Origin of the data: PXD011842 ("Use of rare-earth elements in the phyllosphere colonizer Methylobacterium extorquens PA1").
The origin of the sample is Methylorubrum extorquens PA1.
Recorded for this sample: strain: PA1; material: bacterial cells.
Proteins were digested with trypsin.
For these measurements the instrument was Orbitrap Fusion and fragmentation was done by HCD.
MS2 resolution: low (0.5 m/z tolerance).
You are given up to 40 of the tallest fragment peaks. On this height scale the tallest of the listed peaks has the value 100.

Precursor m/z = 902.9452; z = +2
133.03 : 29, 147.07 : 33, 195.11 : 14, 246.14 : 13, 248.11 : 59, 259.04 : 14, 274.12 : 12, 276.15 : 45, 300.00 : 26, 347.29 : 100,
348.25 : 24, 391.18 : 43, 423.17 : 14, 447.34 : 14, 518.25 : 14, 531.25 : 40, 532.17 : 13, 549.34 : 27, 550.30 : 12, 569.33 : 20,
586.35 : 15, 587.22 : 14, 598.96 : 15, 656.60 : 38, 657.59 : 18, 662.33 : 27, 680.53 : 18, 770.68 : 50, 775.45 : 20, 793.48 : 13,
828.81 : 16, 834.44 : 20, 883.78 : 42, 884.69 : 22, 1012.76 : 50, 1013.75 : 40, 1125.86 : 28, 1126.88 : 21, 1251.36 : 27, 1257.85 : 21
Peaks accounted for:
| m/z | ion |
|---|---|
| 147.07 | y1 +K |
| 347.29 | y3 +VT |
| 656.60 | y6 +PLV |
| 770.68 | y7 +N |
| 883.78 | y8 +I |
| 1012.76 | y9 +E |
| 1125.86 | y10 +L |
| 276.15 | b2 +DC[Carbamidomethyl] |
| 391.18 | b3 +D |
| 549.34 | b5 +GT |
| 680.53 | b6 +M |
| 793.48 | b7 +L |
| 531.25 | b5-H2O |
| 662.33 | b6-H2O |
| 775.45 | b7-H2O |
| 248.11 | y2 or a2 |
| 532.17 | b5-H2O 13C |
| 550.30 | b5 13C |
| 657.59 | y6 13C |
| 884.69 | y8 13C |
| 1013.75 | y9 13C |
| 1126.88 | y10 13C |
Match: DC[Carbamidomethyl]DGTMLEINPLVVTK, high, 99%
Modifications: carbamidomethylation on C2 | Elemental formula: C76H129N19O27S2 | Monoisotopic mass: 1803.8747 Da | Precursor mass error: +0.7 ppm | Bonds covered: 10 of 15 | Neutral mass: 1803.876 Da | Stretches of unproven order: D1-C2, G4-T5, P11-V13, V14-T15